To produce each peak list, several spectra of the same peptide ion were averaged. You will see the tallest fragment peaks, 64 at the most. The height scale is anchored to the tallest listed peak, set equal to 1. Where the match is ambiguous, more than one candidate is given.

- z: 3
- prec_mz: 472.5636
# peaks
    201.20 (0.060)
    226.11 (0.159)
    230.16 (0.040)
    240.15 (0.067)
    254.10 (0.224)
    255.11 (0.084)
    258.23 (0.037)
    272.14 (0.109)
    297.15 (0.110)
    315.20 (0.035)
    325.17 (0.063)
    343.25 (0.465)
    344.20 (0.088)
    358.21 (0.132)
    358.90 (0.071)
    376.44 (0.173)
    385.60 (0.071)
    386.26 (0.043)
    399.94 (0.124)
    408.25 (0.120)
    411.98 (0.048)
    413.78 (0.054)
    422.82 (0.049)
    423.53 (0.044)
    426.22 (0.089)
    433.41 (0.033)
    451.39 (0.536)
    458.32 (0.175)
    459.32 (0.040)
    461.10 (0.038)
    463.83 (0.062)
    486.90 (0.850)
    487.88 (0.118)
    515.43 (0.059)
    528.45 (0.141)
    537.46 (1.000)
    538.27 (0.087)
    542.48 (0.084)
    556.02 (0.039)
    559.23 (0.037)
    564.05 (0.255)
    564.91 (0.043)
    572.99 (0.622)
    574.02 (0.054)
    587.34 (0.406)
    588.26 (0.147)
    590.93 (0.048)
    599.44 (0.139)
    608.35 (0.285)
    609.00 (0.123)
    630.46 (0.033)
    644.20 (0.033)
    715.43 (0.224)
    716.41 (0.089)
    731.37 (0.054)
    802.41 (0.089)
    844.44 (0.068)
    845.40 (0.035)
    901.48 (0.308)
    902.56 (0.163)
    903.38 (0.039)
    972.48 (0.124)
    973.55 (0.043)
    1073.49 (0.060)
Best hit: EAAATAGEKEDAPR, confident, 99%
Modifications: none; Calculated monoisotopic mass: 1414.6688 Da; Intensity explained: 74%; From protein: RNA chaperone ProQ (proQ, P45577); Position in protein: 123-136; Organism: Escherichia coli; Stretches of unproven order: E1-A2, A3-T5, D11-R14
Identified fragments:
m/z 201.20: b2
m/z 254.10: b3-H2O or y2-H2O
m/z 272.14: b3 or y2
m/z 315.20: a4
m/z 343.25: y3 or b4
m/z 358.21: y6++
m/z 413.78: y7-H2O++
m/z 422.82: y7++
m/z 426.22: b5-H2O
m/z 451.39: y8++
m/z 458.32: y4
m/z 459.32: y4 isotope
m/z 486.90: y9++
m/z 515.43: b6
m/z 528.45: b11-H2O++ or y10-H2O++
m/z 537.46: y10++ or b11++
m/z 564.05: b12-H2O++ or y11-H2O++
m/z 572.99: y11++ or b12++
m/z 587.34: y5
m/z 588.26: y5 isotope
m/z 599.44: y12-H2O++
m/z 608.35: y12++
m/z 715.43: y6
m/z 716.41: y6 isotope
m/z 844.44: y7
m/z 845.40: y7 isotope
m/z 901.48: y8
m/z 902.56: y8 isotope
m/z 972.48: y9
m/z 973.55: y9 isotope

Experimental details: The sample is from Escherichia coli. The experiment used HCD for fragmentation. The fragment scans are low resolution (about ±0.5 m/z).